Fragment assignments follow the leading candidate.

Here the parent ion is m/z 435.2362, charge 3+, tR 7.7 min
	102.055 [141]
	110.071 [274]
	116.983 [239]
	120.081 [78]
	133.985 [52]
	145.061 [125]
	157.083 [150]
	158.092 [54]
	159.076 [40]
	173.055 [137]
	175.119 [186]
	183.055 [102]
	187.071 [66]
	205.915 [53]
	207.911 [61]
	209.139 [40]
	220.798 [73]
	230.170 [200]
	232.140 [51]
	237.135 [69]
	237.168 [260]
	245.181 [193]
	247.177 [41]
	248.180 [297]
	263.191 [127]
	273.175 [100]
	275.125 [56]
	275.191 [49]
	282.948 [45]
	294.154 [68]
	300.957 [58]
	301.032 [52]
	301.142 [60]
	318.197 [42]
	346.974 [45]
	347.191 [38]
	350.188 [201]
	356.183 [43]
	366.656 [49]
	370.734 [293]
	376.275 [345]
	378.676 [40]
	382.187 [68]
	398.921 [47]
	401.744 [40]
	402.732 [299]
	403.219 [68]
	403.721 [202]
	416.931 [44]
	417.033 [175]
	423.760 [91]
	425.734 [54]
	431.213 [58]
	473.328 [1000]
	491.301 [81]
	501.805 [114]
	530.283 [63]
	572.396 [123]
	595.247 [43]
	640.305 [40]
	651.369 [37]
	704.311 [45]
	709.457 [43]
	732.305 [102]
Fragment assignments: {"376.275": "y1 +K[TMT6plex]", "473.328": "y2 +P", "237.168": "y2++", "572.396": "y3 +V", "709.457": "y4 +H", "423.760": "y5++ +H", "501.805": "y7++ +GV", "173.055": "b2 +DG", "595.247": "b6", "732.305": "b7 +H", "366.656": "b7++", "145.061": "a2", "704.311": "a7", "294.154": "int(GVH)", "431.213": "int(GVHH)", "102.055": "imm. E", "110.071": "imm. H", "230.170": "intact tag"}
Best hit: DGEGVHHVPK[TMT6plex]
Reliability: 99%
Elemental formula: C54[13C]4H91N16[15N]O17
Calculated monoisotopic mass: 1302.6883 Da
Precursor mass error: -1.2 ppm
Explained intensity: 43%
Protein match: Nitroreductase (DQK91_11950, A0A6P1ZFG6)
Position in protein: 176-185
Species: Oceanidesulfovibrio marinus
Neutral mass: 1302.687 Da
Order taken from the database: D1-G2, G4-V5

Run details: The sample originates from Oceanidesulfovibrio marinus. Conditions of this sample: run type: fraction series; strain: CS1; material: cells. The proteins were cleaved with trypsin. The mass spectrometer used was Q Exactive Plus, with HCD as the fragmentation method.